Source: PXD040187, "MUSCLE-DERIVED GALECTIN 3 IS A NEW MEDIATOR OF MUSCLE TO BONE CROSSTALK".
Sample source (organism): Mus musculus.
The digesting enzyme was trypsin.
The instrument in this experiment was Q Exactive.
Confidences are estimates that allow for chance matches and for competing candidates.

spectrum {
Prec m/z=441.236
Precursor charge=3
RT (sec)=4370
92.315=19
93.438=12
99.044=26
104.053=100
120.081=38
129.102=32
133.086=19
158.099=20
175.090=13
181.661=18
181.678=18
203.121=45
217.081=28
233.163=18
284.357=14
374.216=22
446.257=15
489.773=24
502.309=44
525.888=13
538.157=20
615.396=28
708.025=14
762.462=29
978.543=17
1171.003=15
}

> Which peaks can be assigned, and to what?
mz,ion
374.22,y3
502.31,y4
615.40,y5
762.46,y6
446.26,y7++
978.54,y8
489.77,y8++
217.08,int(SE)
104.05,Imm-M
120.08,Imm-F

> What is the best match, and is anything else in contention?
* [+42.0106]-AMVSEFLKQAR - almost certain, 99%